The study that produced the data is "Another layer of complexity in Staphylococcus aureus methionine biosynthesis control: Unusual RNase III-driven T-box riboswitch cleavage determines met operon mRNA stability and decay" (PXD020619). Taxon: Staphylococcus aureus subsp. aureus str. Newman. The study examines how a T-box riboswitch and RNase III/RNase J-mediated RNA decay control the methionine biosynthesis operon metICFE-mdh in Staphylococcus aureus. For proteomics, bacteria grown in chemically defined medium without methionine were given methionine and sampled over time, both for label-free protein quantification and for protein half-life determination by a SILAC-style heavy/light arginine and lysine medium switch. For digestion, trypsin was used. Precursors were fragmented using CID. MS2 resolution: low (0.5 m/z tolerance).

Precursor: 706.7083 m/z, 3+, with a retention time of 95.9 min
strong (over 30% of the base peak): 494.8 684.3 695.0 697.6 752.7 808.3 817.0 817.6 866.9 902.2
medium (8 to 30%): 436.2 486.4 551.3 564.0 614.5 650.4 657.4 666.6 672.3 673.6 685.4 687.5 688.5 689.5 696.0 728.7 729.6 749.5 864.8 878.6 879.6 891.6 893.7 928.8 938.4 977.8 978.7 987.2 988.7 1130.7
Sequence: DSIAVESAKDNPYANLIAVK
Est. probability: 0.99
Modified residues: none
Formula: C93H152N24O32
Mass error: +1.2 ppm
Taxon: Staphylococcus aureus
Residues whose order the peaks leave open: D1-I3, S7-A8, K9-N11, N15-K20
Assigned peaks: 657.4 y6; 728.7 y7 +A; 891.6 y8 +Y; 988.7 y9 +P; 494.8 y9^2; 673.6 y12^2 +KDN; 752.7 y14^2 +SA; 817.0 y15^2 +E; 866.9 y16^2 +V; 902.2 y17^2 +A; 486.4 b5; 1130.7 b11; 614.5 b12^2 +P; 977.8 b19-18^2